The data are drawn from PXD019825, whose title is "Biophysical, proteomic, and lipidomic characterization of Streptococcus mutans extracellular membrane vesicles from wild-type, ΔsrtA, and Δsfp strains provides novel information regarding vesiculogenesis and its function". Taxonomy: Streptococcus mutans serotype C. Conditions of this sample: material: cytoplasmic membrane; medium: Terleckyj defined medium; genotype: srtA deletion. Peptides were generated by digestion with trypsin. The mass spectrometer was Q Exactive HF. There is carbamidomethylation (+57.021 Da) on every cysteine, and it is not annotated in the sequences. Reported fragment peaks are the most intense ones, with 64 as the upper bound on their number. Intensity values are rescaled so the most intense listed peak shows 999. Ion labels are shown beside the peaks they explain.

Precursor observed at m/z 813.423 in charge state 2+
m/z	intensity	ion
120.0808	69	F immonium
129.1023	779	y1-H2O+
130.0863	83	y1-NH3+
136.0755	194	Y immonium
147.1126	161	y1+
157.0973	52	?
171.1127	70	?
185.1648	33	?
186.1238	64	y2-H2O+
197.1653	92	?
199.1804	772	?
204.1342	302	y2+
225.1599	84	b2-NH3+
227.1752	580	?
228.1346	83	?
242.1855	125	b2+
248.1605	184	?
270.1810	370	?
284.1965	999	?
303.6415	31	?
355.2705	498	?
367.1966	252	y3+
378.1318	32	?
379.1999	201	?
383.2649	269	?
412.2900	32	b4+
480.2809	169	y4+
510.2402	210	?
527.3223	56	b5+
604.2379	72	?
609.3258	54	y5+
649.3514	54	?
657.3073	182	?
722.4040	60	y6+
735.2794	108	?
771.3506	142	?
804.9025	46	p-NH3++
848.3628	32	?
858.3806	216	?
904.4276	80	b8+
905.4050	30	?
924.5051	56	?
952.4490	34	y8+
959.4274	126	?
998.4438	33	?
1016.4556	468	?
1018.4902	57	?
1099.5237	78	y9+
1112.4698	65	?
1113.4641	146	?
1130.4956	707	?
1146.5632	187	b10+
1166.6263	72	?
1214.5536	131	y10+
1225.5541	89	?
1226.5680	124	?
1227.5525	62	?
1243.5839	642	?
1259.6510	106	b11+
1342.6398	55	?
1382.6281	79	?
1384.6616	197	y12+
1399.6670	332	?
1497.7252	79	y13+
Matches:
* KLGIDFDDLELYGK (99%)
Calculated mass: 1624.8348 Da | Intensity explained: 29% | Cleavages seen: 11 of 13 | Organism: Streptococcus mutans
Probably co-isolated: ILGVLNGTSNFMMTK (2+, m/z 813.42): b2+ 227.1752, y2+ 248.1605, b3+ 284.1965, y3+ 379.1999, b4+ 383.2649, y4+ 510.2402, y5+ 657.3073, y6+ 771.3506, y7+ 858.3806, y8+ 959.4274, y9+ 1016.4556, y10+ 1130.4956, y11+ 1243.5839, y12+ 1342.6398, y13+ 1399.6670